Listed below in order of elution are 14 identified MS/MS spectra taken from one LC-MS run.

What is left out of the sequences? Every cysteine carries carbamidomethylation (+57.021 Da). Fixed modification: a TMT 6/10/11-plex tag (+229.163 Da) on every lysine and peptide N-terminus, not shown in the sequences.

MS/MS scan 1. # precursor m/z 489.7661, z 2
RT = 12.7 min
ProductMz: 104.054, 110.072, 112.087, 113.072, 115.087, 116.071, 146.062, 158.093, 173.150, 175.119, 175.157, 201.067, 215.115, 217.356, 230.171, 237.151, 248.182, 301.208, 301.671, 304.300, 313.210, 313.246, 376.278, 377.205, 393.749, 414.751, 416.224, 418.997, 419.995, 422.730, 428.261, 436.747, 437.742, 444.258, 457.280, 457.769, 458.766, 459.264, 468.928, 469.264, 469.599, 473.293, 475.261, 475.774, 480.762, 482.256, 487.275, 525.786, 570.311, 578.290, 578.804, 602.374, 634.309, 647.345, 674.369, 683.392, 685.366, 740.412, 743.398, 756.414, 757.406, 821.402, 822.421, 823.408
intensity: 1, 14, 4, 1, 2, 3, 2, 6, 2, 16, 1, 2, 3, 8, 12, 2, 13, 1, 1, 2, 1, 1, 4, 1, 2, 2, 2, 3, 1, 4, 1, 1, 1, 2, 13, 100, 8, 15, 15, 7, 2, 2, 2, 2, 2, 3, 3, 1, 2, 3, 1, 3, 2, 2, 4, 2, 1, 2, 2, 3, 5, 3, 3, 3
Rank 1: AGEM(ox)LGR
Confidence in the match: 0.90
Chemical formula: C37[13C]4H72N11[15N]O13S | Stretches of unproven order: G2-E3, L5-G6
Peak assignments: 175.119 = y1+, 301.208 = b1+, 487.275 = b3+, 634.309 = b4+, 158.093 = y1-NH3+, 215.115 = y2-NH3+, 428.261 = y4-CH4SO+, 469.264 = b3-H2O+, 570.311 = b4-CH4SO+, 683.392 = b5-CH4SO+, 740.412 = b6-CH4SO+, 457.769 = precursor-CH4SO++, 480.762 = precursor-H2O++, 104.054 = imm. M, 112.087 = imm. R-NH3, 230.171 = intact tag

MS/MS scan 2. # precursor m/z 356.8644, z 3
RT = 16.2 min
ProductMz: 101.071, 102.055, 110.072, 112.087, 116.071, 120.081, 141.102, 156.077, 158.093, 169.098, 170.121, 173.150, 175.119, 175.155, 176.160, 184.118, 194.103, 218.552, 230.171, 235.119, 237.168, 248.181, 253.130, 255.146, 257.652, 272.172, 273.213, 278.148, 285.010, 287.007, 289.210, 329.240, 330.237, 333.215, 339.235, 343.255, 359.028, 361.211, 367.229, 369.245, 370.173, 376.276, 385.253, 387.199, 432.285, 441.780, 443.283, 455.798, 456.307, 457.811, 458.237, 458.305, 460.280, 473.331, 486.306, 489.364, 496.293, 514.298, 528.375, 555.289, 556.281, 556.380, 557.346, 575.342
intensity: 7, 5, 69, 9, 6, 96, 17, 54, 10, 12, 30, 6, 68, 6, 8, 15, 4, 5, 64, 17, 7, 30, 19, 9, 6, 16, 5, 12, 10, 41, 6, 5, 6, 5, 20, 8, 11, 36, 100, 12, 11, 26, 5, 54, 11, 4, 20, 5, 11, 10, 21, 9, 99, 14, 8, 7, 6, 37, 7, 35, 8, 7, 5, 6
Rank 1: HFPAPDR
Confidence in the match: 0.95
Chemical formula: C46[13C]4H74N13[15N]O12 | Protein: Protein strawberry notch homolog 1 (Sbno1, Q5BJL5) | Stretches of unproven order: P5-D6
Peak assignments: 175.119 = y1+, 387.199 = y3+, 194.103 = y3++, 458.237 = y4+, 555.289 = y5+, 278.148 = y5++, 367.229 = b1+, 184.118 = b1++, 514.298 = b2+, 257.652 = b2++, 158.093 = y1-NH3+, 370.173 = y3-NH3+, 496.293 = b2-H2O+, 339.235 = a1+, 486.306 = a2+, 141.102 = internal PA-CO, 169.098 = internal PA, 110.072 = imm. H, 112.087 = imm. R-NH3, 120.081 = imm. F, 230.171 = intact tag

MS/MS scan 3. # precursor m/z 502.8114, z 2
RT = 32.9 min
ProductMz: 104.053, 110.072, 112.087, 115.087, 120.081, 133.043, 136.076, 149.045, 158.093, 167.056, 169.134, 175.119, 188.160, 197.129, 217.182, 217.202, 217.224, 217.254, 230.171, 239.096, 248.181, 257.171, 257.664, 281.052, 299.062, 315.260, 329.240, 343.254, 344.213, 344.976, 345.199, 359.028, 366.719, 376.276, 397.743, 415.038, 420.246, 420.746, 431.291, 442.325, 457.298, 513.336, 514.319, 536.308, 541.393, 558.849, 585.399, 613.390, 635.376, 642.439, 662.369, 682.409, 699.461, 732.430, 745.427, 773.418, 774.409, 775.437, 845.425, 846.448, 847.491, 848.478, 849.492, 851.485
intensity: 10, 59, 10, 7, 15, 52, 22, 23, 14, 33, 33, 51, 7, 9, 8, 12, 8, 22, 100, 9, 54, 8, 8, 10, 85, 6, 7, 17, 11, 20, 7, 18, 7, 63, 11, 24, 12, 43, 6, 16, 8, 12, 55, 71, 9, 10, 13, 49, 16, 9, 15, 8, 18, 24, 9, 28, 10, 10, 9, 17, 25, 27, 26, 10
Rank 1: LVVTGMR
Confidence in the match: 0.90
Chemical formula: C41[13C]4H82N11[15N]O11S | Stretches of unproven order: none
Peak assignments: 175.119 = y1+, 662.369 = y6+, 343.254 = b1+, 442.325 = b2+, 541.393 = b3+, 642.439 = b4+, 699.461 = b5+, 158.093 = y1-NH3+, 315.260 = a1+, 104.053 = imm. M, 112.087 = imm. R-NH3, 230.171 = intact tag

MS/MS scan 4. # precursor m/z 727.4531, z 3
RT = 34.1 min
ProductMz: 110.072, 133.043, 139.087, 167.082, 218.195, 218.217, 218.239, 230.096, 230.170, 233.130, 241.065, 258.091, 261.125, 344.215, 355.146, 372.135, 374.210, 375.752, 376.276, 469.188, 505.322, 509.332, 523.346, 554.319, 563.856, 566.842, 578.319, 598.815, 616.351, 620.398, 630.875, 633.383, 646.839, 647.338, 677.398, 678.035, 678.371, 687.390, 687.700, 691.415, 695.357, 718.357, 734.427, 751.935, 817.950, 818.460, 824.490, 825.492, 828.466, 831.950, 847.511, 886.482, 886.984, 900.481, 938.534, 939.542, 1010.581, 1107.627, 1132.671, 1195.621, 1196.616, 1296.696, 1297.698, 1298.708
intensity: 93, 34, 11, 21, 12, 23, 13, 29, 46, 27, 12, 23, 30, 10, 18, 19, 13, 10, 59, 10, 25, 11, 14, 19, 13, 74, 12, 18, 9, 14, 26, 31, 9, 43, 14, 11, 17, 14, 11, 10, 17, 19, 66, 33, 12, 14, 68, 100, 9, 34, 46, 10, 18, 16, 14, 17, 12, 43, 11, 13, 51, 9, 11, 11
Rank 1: KQSNPLLIHVDTK
Confidence in the match: 0.90
Chemical formula: C90[13C]12H173N22[15N]3O26 | Protein: Prolyl endopeptidase (Prep, O70196) | Stretches of unproven order: K1-L6, V10-T12
Peak assignments: 376.276 = y1+, 691.415 = y4+, 828.466 = y5+, 563.856 = b6++, 620.398 = b7++, 110.072 = imm. H, 230.170 = intact tag

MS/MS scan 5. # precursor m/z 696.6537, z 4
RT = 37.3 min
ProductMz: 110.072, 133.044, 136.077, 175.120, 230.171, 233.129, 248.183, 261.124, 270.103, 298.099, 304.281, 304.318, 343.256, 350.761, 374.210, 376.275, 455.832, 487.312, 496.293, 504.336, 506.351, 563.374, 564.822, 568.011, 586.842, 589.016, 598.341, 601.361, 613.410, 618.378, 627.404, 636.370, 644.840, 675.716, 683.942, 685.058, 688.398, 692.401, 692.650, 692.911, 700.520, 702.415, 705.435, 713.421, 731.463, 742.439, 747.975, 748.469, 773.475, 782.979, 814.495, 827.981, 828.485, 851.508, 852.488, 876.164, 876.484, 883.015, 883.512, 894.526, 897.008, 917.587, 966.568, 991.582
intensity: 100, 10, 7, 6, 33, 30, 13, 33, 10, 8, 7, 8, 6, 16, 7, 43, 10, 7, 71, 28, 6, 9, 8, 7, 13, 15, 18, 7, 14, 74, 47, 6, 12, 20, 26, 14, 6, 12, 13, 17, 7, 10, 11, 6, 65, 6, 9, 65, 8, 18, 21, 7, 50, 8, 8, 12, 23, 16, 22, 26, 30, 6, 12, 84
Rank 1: IKPITNQIECHPYLNQK
Confidence in the match: 0.99
Chemical formula: C117[13C]12H210N29[15N]3O33S | Stretches of unproven order: P3-I4
Peak assignments: 376.275 = y1+, 504.336 = y2+, 618.378 = y3+, 731.463 = y4+, 894.526 = y5+, 991.582 = y6+, 496.293 = y6++, 564.822 = y7++, 644.840 = y8++, 343.256 = b1+, 700.520 = b2+, 350.761 = b2++, 455.832 = b4++, 506.351 = b5++, 563.374 = b6++, 627.404 = b7++, 683.942 = b8++, 748.469 = b9++, 828.485 = b10++, 897.008 = b11++, 598.341 = b11+++, 685.058 = b13+++, 487.312 = y2-NH3+, 601.361 = y3-NH3+, 692.401 = precursor-NH3++++, 233.129 = internal PY-CO, 261.124 = internal PY, 270.103 = internal CH-CO, 298.099 = internal CH, 374.210 = internal PYL, 110.072 = imm. H, 133.044 = imm. C(cam), 136.077 = imm. Y, 230.171 = intact tag, 692.650 = precursor-NH3++++ isotope

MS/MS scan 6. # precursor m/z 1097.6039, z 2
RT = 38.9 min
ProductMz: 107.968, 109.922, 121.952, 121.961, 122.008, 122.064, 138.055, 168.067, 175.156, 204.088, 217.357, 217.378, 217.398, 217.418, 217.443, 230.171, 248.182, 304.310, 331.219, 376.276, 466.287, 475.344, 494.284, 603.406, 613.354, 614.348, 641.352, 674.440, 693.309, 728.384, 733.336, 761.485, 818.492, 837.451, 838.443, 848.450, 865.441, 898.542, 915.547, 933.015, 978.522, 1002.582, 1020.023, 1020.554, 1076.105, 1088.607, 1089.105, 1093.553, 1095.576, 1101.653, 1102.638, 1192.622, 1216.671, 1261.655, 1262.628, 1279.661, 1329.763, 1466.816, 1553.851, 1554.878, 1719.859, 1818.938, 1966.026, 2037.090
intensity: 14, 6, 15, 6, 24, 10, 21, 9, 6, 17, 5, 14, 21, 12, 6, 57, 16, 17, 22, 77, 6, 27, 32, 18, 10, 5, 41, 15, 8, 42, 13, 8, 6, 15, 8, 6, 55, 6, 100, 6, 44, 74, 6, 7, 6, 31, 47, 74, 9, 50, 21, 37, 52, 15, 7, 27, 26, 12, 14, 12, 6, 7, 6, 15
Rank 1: TYFSHIDVSPGSAQVK
Confidence in the match: 0.99
Chemical formula: C94[13C]8H158N22[15N]2O29 | Stretches of unproven order: G11-S12
Peak assignments: 376.276 = y1+, 475.344 = y2+, 603.406 = y3+, 674.440 = y4+, 818.492 = y6+, 915.547 = y7+, 1002.582 = y8+, 1101.653 = y9+, 1216.671 = y10+, 1329.763 = y11+, 1466.816 = y12+, 1553.851 = y13+, 331.219 = b1+, 494.284 = b2+, 641.352 = b3+, 728.384 = b4+, 865.441 = b5+, 978.522 = b6+, 1093.553 = b7+, 1192.622 = b8+, 1279.661 = b9+, 1719.859 = b14+, 1818.938 = b15+, 1261.655 = b9-H2O+, 466.287 = a2+, 613.354 = a3+, 837.451 = a5+, 1088.607 = precursor-H2O++, 230.171 = intact tag, 1089.105 = precursor-H2O++ isotope

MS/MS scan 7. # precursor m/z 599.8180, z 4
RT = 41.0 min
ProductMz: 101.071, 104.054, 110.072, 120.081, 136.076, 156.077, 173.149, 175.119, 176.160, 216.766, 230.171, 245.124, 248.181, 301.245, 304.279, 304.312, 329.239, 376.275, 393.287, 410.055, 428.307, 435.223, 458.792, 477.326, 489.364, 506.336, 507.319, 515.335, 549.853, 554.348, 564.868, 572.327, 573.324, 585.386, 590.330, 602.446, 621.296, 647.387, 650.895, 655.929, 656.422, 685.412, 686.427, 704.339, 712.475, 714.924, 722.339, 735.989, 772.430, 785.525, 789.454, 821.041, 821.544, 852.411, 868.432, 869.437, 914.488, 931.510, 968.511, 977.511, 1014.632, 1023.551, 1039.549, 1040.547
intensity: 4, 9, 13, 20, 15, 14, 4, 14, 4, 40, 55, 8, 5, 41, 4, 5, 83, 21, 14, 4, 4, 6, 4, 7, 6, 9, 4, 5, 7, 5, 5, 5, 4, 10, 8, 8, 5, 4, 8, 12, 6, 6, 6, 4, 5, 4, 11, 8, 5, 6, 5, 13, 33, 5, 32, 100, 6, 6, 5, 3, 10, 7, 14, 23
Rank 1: MMETMDQGDVIIRPSSK
Confidence in the match: 0.90
Chemical formula: C95[13C]8H176N24[15N]2O32S3 | Stretches of unproven order: M1-E3, G8-D9, I12-R13, P14-S16
Peak assignments: 376.275 = y1+, 647.387 = y4+, 458.792 = y6++, 515.335 = y7++, 564.868 = y8++, 650.895 = y10++, 714.924 = y11++, 772.430 = y12++, 621.296 = b3+, 722.339 = b4+, 506.336 = y7-H2O++, 704.339 = b4-H2O+, 101.071 = imm. Q, 104.054 = imm. M, 230.171 = intact tag

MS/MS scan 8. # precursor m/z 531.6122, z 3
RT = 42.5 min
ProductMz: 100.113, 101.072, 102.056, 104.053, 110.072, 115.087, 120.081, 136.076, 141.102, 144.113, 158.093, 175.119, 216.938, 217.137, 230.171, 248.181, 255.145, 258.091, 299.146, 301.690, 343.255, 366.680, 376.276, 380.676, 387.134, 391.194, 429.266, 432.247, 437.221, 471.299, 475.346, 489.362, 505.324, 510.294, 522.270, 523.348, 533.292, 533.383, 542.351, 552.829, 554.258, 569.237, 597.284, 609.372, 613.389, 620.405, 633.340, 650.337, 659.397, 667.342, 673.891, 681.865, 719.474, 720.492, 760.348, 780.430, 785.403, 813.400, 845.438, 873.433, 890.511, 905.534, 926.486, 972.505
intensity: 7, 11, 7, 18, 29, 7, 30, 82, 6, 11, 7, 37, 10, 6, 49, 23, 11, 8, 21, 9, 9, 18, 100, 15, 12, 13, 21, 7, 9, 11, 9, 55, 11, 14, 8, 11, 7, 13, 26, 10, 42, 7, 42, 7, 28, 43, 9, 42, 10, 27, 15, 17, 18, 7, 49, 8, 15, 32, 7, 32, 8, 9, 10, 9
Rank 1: EYAGYLLYSER
Confidence in the match: 0.99
Chemical formula: C71[13C]4H110N15[15N]O22 | Protein: Prolow-density lipoprotein receptor-related protein 1 (Lrp1, G3V928) | Stretches of unproven order: E1-G4, S9-E10
Peak assignments: 175.119 = y1+, 391.194 = y3+, 554.258 = y4+, 667.342 = y5+, 780.430 = y6+, 650.337 = b4+, 813.400 = b5+, 926.486 = b6+, 158.093 = y1-NH3+, 785.403 = a5+, 102.056 = imm. E, 136.076 = imm. Y, 230.171 = intact tag
Looks chimeric with: HDDYLVMLK (3+, m/z 531.30): 376.276 = y1+, 489.362 = y2+, 597.284 = b3+, 620.405 = y3+, 719.474 = y4+, 760.348 = b4+, 873.433 = b5+, 972.505 = b6+

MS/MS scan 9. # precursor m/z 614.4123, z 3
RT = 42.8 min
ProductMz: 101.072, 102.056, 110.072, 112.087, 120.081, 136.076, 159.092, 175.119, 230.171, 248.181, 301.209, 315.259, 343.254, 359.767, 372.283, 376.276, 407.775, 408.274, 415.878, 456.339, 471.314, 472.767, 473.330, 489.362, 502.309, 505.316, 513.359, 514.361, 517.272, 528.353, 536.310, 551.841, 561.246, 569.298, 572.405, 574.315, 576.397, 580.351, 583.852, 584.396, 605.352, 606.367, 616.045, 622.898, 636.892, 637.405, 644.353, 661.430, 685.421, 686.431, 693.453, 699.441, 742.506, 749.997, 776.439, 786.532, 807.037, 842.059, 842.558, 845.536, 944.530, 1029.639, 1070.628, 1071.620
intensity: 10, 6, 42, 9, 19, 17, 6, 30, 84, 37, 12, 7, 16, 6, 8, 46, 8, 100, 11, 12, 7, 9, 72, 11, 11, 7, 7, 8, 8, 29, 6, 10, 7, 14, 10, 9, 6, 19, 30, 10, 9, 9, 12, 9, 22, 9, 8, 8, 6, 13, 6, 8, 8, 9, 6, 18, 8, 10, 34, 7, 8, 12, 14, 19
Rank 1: LLNQKPLSLK
Confidence in the match: 0.99
Chemical formula: C77[13C]12H156N17[15N]3O20 | Protein: E3 ubiquitin-protein ligase LRSAM1 (Lrsam1, A0A8I6AEY5) | Stretches of unproven order: N3-Q4, P6-L7
Peak assignments: 376.276 = y1+, 489.362 = y2+, 576.397 = y3+, 786.532 = y5+, 572.405 = y6++, 693.453 = y8++, 749.997 = y9++, 343.254 = b1+, 456.339 = b2+, 528.353 = b5++, 315.259 = a1+, 101.072 = imm. Q, 230.171 = intact tag

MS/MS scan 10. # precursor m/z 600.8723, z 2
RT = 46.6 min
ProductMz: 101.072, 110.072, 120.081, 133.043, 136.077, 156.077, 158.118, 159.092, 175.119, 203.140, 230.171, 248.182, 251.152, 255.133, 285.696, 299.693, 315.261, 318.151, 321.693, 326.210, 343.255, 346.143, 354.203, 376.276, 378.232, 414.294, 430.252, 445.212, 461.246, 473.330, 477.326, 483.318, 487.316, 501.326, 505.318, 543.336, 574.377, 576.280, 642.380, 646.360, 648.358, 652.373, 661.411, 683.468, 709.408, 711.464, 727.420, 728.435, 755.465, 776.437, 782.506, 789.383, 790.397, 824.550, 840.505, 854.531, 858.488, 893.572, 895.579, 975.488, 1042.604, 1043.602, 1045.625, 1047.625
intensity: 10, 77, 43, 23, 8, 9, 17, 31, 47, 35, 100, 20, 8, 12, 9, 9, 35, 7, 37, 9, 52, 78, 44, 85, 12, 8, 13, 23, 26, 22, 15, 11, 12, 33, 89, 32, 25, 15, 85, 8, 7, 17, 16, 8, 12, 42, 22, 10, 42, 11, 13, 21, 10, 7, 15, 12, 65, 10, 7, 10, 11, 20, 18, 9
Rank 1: LPLQTIMR
Confidence in the match: 0.90
Chemical formula: C51[13C]4H98N13[15N]O13S | Protein: HID1 domain containing (Hid1, D4A0C3) | Stretches of unproven order: P2-L3, Q4-T5
Peak assignments: 175.119 = y1+, 648.358 = y5+, 858.488 = y7+, 343.255 = b1+, 782.506 = b5+, 895.579 = b6+, 315.261 = a1+, 101.072 = imm. Q, 230.171 = intact tag
Looks chimeric with: EALPSIWDSPTK (3+, m/z 601.34): 376.276 = y1+, 430.252 = b2+, 477.326 = y2+, 543.336 = b3+, 574.377 = y3+, 661.411 = y4+, 727.420 = b5+, 776.437 = y5+, 840.505 = b6+

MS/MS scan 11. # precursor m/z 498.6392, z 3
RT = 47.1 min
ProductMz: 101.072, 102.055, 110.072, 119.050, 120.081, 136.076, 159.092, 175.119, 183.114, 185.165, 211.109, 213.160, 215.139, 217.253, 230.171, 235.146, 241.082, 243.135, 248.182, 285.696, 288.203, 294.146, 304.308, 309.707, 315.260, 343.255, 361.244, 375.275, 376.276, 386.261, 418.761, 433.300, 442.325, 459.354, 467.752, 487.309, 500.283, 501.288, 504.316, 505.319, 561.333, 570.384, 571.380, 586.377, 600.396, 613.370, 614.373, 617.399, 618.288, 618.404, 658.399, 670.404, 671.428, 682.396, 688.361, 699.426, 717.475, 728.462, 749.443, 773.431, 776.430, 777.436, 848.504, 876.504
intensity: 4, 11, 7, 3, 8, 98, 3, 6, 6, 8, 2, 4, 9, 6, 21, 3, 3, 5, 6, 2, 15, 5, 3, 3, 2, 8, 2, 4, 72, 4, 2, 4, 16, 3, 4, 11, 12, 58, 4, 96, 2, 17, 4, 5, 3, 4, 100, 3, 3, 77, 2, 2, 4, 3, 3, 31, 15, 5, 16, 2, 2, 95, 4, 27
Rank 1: GVDLYVLEK
Confidence in the match: 0.99
Chemical formula: C64[13C]8H118N12[15N]2O19 | Stretches of unproven order: G1-V2
Peak assignments: 376.276 = y1+, 505.319 = y2+, 618.404 = y3+, 309.707 = y3++, 717.475 = y4+, 386.261 = b2+, 501.288 = b3+, 614.373 = b4+, 777.436 = b5+, 876.504 = b6+, 487.309 = y2-H2O+, 600.396 = y3-H2O+, 586.377 = a4+, 749.443 = a5+, 185.165 = internal VL-CO, 213.160 = internal VL, 215.139 = internal LE-CO, 243.135 = internal LE, 102.055 = imm. E, 136.076 = imm. Y, 230.171 = intact tag

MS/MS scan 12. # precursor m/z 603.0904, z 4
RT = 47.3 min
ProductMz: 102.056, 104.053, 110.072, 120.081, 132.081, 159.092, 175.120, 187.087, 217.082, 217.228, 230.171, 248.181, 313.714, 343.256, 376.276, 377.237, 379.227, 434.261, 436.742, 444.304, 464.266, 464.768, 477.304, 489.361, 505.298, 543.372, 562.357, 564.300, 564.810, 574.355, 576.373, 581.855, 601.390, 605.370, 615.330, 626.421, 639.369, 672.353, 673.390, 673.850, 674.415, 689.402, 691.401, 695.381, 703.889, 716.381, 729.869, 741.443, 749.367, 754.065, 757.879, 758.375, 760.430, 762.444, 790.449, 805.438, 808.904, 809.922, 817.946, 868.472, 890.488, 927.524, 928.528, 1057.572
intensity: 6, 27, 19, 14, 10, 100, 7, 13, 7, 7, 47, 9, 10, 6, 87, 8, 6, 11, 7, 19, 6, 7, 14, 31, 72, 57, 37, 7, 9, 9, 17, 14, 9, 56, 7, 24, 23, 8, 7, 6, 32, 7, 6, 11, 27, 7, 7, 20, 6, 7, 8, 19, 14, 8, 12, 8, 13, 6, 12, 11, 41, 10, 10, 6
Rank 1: LTVMTDLEDKNEWK
Confidence in the match: 0.99
Chemical formula: C99[13C]12H180N21[15N]3O32S | Protein: Lman2 protein (Lman2, B0BNG3) | Stretches of unproven order: none
Peak assignments: 376.276 = y1+, 562.357 = y2+, 691.401 = y3+, 805.438 = y4+, 581.855 = y5++, 639.369 = y6++, 703.889 = y7++, 760.430 = y8++, 817.946 = y9++, 868.472 = y10++, 343.256 = b1+, 444.304 = b2+, 543.372 = b3+, 674.415 = b4+, 890.488 = b6+, 673.390 = y3-H2O+, 695.381 = y7-NH3++, 217.082 = internal TD, 716.381 = internal EDKN, 102.056 = imm. E, 104.053 = imm. M, 159.092 = imm. W, 230.171 = intact tag
Looks chimeric with: FGAVWTGDNTAEWDHLK (4+, m/z 602.06): 434.261 = b2+, 489.361 = y2+, 505.298 = b3+, 626.421 = y3+, 790.449 = b5+, 927.524 = y5+

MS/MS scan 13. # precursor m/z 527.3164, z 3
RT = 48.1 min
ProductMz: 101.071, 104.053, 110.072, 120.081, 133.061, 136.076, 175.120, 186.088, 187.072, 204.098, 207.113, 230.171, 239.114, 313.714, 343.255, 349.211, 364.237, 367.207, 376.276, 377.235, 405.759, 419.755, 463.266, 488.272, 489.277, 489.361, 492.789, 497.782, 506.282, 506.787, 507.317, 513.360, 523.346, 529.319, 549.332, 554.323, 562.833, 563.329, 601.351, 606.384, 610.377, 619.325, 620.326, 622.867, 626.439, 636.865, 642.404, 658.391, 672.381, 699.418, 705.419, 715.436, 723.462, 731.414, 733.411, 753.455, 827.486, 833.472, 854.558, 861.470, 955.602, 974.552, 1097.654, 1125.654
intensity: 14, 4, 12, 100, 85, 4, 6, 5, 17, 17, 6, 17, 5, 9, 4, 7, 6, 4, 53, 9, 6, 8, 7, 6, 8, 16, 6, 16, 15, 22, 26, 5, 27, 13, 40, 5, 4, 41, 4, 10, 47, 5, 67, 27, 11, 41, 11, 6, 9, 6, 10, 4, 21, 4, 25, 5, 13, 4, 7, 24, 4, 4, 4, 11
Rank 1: VEALGQFVMK
Confidence in the match: 0.99
Chemical formula: C67[13C]8H124N14[15N]2O18S | Protein: Guanine nucleotide-binding protein subunit beta-5 (Gnb5, P62882) | Stretches of unproven order: V1-A3, G5-Q6
Peak assignments: 376.276 = y1+, 507.317 = y2+, 606.384 = y3+, 753.455 = y4+, 377.235 = y4++, 529.319 = b3+, 642.404 = b4+, 827.486 = b6+, 974.552 = b7+, 101.071 = imm. Q, 104.053 = imm. M, 120.081 = imm. F, 230.171 = intact tag

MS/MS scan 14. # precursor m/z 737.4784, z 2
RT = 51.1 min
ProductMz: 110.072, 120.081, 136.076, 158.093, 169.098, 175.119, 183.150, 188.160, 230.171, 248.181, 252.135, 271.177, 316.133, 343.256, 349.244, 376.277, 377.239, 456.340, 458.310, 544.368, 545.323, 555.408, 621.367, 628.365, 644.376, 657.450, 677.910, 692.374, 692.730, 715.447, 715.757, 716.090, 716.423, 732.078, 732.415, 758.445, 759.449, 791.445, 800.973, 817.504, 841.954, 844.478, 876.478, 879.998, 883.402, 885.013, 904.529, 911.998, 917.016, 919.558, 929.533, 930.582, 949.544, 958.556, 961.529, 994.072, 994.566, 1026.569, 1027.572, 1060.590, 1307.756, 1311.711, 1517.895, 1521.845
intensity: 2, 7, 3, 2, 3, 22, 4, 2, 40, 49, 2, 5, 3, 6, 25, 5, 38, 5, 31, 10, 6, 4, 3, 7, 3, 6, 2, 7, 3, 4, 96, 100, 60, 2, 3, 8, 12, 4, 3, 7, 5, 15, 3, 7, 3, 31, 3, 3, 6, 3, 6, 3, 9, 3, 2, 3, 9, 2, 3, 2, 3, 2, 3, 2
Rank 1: ILVFDIPAK
Confidence in the match: 0.90
Chemical formula: C66[13C]8H122N12[15N]2O16 | Protein: WD repeat domain 54 (Wdr54, D3ZX63) | Stretches of unproven order: F4-D5, P7-A8
Peak assignments: 376.277 = y1+, 544.368 = y3+, 657.450 = y4+, 343.256 = b1+, 456.340 = b2+, 555.408 = b3+, 817.504 = b5+, 930.582 = b6+, 120.081 = imm. F, 230.171 = intact tag

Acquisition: The sample derives from Rattus norvegicus. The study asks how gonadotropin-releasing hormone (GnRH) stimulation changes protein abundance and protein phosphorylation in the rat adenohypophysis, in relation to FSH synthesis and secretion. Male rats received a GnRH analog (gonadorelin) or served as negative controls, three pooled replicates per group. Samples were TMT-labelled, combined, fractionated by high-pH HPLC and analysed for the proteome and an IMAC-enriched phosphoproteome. The sample: material: adenohypophysis; multiplexed conditions: negative control and GnRH (gonadorelin) treated. The protein sample was treated with trypsin for digestion. How were the spectra acquired? On Q Exactive HF, using HCD.